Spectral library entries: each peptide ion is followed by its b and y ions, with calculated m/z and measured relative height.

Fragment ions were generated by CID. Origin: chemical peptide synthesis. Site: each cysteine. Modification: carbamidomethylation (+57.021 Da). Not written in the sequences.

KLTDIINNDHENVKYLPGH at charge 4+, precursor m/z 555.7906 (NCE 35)
156.08	40	y1
172.12	3	b3++
212.12	30	y4++
213.10	89	y2
229.63	25	b4++
242.19	51	b2
286.18	135	b5++
293.65	38	y5++
309.84	9	y8+++
310.15	731	y3
342.72	17	b6++
343.23	33	b3
357.70	36	y6++
398.54	6	y10+++
407.23	27	y7++
423.24	201	y4
458.26	139	b4
464.26	57	y8++
469.90	40	b12+++
502.92	8	b13+++
514.27	26	b9++
528.78	97	y9++
545.62	27	b14+++
550.61	1	y14+++
571.34	276	b5
582.80	64	b10++
586.30	360	y5
588.30	198	y15+++
637.67	86	b16+++
647.33	75	b11++
654.82	321	y11++
660.33	8	y17+++
670.02	34	b17+++
684.43	157	b6
704.35	180	b12++
711.84	232	y12++
714.39	98	y6
753.88	688	b13++
768.86	999	y13++
798.47	57	b7
813.46	22	y7
817.93	175	b14++
825.41	716	y14++
881.95	165	y15++
899.46	27	b15++
912.51	72	b8
927.50	27	y8
939.46	250	y16++
989.98	59	y17++
1004.53	1	b17++
1027.54	51	b9
1046.53	2	y18++
1056.55	16	y9

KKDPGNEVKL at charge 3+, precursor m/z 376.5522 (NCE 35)
129.10	550	b2++
132.10	183	y1
180.14	24	y3++
235.14	80	b4++
257.20	79	b2
260.20	78	y2
263.65	70	b5++
301.68	116	y5++
320.67	167	b6++
330.19	97	y6++
359.27	999	y3
372.22	4	b3
378.72	81	y7++
385.20	290	b7++
434.73	219	b8++
436.23	196	y8++
488.31	278	y4
498.78	496	b9++
500.28	892	y9++
602.35	104	y5
640.34	28	b6
659.37	32	y6
756.43	25	y7
868.45	51	b8
871.45	6	y8

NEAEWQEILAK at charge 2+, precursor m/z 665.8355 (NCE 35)
218.15	84	y2
244.09	339	b2
287.18	7	y5++
315.13	265	b3
331.23	220	y3
351.21	1	y6++
444.17	443	b4
444.25	443	y7++
444.32	443	y4
508.77	7	y8++
544.29	30	y9++
573.36	205	y5
608.81	44	y10++
630.25	132	b5
701.42	362	y6
758.31	68	b6
887.35	882	b7
887.50	882	y7
1000.44	167	b8
1016.54	581	y8
1087.58	999	y9
1113.52	154	b9
1184.56	119	b10
1216.62	2	y10

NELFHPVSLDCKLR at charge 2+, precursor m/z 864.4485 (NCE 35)
244.09	11	b2
288.20	14	y2
357.18	105	b3
416.30	8	y3
419.22	3	b7++
446.24	9	y7++
504.25	37	b4
519.27	6	b9++
544.30	41	y9++
576.33	172	y4
612.83	177	y10++
641.30	268	b5
686.36	59	y11++
691.36	45	y5
738.36	17	b6
742.91	118	y12++
777.39	9	b13++
804.44	34	y6
807.43	31	y13++
837.43	83	b7
891.47	95	y7
924.46	6	b8
990.54	52	y8
1037.54	8	b9
1087.59	999	y9
1152.57	129	b10
1224.65	185	y10
1312.60	6	b11
1371.72	55	y11
1440.69	11	b12
1484.80	6	y12
1553.78	11	b13